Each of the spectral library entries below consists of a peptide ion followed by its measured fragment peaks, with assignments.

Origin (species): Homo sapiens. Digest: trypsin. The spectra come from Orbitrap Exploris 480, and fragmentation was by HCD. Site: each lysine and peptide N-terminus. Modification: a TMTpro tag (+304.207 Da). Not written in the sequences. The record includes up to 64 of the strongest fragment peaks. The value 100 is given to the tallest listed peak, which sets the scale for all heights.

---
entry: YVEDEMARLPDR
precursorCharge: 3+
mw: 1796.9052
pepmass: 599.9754
mz_values: [110.071,112.087,115.087,116.071,120.069,120.081,136.076,158.093,175.119,211.120,230.170,232.177,233.180,286.162,305.215,323.225,329.720,363.578,370.173,372.909,376.288,387.199,388.288,392.247,405.278,429.734,434.257,436.256,451.320,468.278,490.128,494.256,500.283,505.331,538.352,546.110,564.404,567.346,571.316,575.297,636.372,695.445,710.393,749.457,762.505,811.417,813.392,819.389,821.391,821.893,822.400,841.437,970.478,973.549,976.563,977.561,1038.631,1039.629,1042.642,1044.649,1085.503,1171.537,1214.544,1313.616]
intensity_values: [63,17,11,11,7,16,29,15,100,6,32,7,13,9,48,11,50,26,7,29,6,15,27,11,9,6,13,10,39,19,7,18,11,11,6,41,12,28,8,11,18,8,11,10,6,12,10,6,6,7,10,6,6,16,9,15,10,17,10,14,6,6,8,9]
label: [null,"R-NH3 immonium",null,null,null,null,"Y immonium","y1-NH3+","y1+",null,null,null,null,null,"whole tag",null,null,null,"y3-NH3+",null,null,"y3+",null,null,null,"y7++",null,null,null,"b1+",null,"y8++","y4+",null,null,null,null,"b2+",null,null,null,null,"y6-NH3+",null,null,"b4+",null,null,null,null,null,"y7-NH3+","y8-NH3+",null,null,null,null,null,null,null,"y9-NH3+",null,"y10-NH3+","y11-NH3+"]
Confidence: 0.99

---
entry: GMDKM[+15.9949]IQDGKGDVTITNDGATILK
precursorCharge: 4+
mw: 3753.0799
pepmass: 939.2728
mz_values: [110.071,120.081,136.076,155.082,173.150,175.119,179.170,187.144,212.103,215.140,230.170,232.177,233.180,244.093,305.215,362.237,388.289,450.317,451.320,562.325,563.401,564.404,591.862,594.324,608.304,630.391,663.320,677.488,683.398,714.400,735.734,736.067,740.411,745.420,747.426,751.341,772.407,778.537,781.104,793.108,802.440,840.133,864.395,882.383,906.593,922.575,929.171,947.844,993.532,1016.463,1021.628,1071.098,1073.485,1093.592,1135.663,1177.653,1236.717,1305.698,1315.698,1325.696,1479.814,1717.885,1720.897,2468.993]
intensity_values: [7,5,14,5,7,16,5,17,6,8,53,10,24,5,35,7,11,5,100,5,6,100,9,9,23,11,8,30,5,14,5,12,14,5,6,15,6,27,6,5,5,6,6,7,30,6,6,6,5,5,5,11,4,6,8,7,13,5,5,4,6,6,6,5]
label: [null,null,null,null,null,null,null,"int TI-CO",null,"int TI",null,null,null,"int QD","whole tag","b1+",null,null,"y1+",null,null,"y2+",null,"b5++","b3+",null,null,"y3+",null,null,"b12+++","b12+++ 13C",null,null,null,null,"b8++","y4+",null,null,"b14+++","b15+++",null,null,"y6+",null,null,null,null,null,"y7+",null,null,null,"y8+",null,"y9+",null,null,null,"b8-CH4SO+",null,null,null]
Confidence: 0.98

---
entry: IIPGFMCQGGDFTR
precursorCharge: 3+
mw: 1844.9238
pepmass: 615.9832
mz_values: [110.071,120.081,136.076,158.093,161.928,166.766,169.097,175.119,191.271,203.760,207.603,208.053,226.669,274.155,305.214,344.150,353.045,388.288,418.298,423.234,436.255,445.776,445.941,451.320,460.093,526.072,531.382,563.930,613.971,625.288,652.305,685.457,832.529,883.371,1275.441,1358.105,1361.810,1469.393,1475.529,1712.914]
intensity_values: [22,100,20,9,9,8,10,37,8,9,8,8,12,10,19,8,8,12,59,14,10,8,10,32,13,8,56,9,9,9,20,25,20,19,10,9,9,13,9,10]
label: [null,"F immonium",null,"y1-NH3+",null,null,null,"y1+",null,null,null,null,null,null,"whole tag",null,null,null,"b1+","y3+",null,null,null,null,null,null,"b2+",null,null,null,"y6+","b4+","b5+","y8+",null,null,null,null,null,null]
Confidence: 0.99

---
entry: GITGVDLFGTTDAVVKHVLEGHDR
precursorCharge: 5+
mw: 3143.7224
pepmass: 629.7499
mz_values: [110.071,112.051,120.081,136.076,143.118,159.077,175.119,183.150,201.123,205.097,226.664,230.170,232.140,233.165,233.181,270.109,272.124,288.204,299.140,305.215,308.193,323.225,362.236,388.288,390.304,404.283,418.299,447.324,451.320,461.304,475.320,484.226,516.311,517.367,522.358,531.383,532.378,548.373,550.389,564.405,576.368,597.889,601.398,613.268,633.388,669.905,678.911,679.410,690.340,697.895,713.391,721.419,726.355,732.457,747.431,763.963,825.423,847.485,889.997,932.470,960.571,962.482,1019.552,2386.568]
intensity_values: [23,8,100,40,6,7,37,7,27,8,9,14,8,7,13,6,8,7,9,26,7,6,17,25,9,9,11,8,52,9,23,16,7,10,10,11,7,7,12,7,19,10,8,8,50,6,10,11,8,7,7,6,26,15,12,19,13,47,8,6,7,20,9,7]
label: ["H immonium",null,"F immonium",null,null,"int TG","y1+",null,null,"y5+++",null,null,null,null,null,null,"int GVD",null,null,"whole tag",null,null,"b1+",null,null,null,null,"a2+",null,null,"b2+","y4+",null,null,null,null,"int VK","a3+",null,null,"b3+",null,null,"y5+","b4+",null,null,null,null,"y9++",null,null,"y6+","b5+","y10++",null,"y7+","b6+","y13++",null,"b7+","y8+","y16++",null]
Confidence: 0.99

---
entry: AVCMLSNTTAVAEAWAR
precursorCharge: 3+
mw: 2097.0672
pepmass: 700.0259
mz_values: [110.071,112.087,120.081,136.076,158.092,159.092,171.113,173.092,175.119,185.092,199.107,201.087,202.082,216.098,227.103,229.130,230.170,240.098,246.156,258.123,261.090,272.124,285.120,305.215,371.193,376.252,404.283,418.299,432.235,451.320,475.320,503.272,517.367,526.251,533.325,543.277,544.261,578.329,586.282,603.309,630.451,632.314,638.325,640.330,656.336,681.375,682.349,683.335,687.399,703.352,706.888,709.370,711.367,772.489,794.459,800.483,802.420,822.454,873.456,891.474,909.485,913.567,974.504,1075.552]
intensity_values: [12,7,27,13,9,19,10,8,71,14,9,7,8,8,7,7,10,7,10,7,7,11,7,14,7,26,9,8,8,14,33,28,9,13,24,19,23,88,9,12,7,15,11,30,31,17,20,52,27,51,12,100,10,9,8,52,40,34,37,13,14,11,24,8]
label: [null,"R-NH3 immonium",null,null,"y1-NH3+","W immonium","int AV","int TA","y1+",null,null,"int AE","int SN","int NT",null,"y2-NH3+",null,null,"y2+","int AW",null,"int AEA",null,"whole tag","int AVAE","b1+",null,null,"y3+",null,"b2+","y4+",null,null,null,null,null,"b3+",null,null,null,"y5+",null,null,null,"a4+",null,null,null,"y6+",null,"b4+",null,null,"a5+",null,"y7+","b5+","y8+","b6-H2O+","b6+",null,"y9+","y10+"]
Confidence: 0.99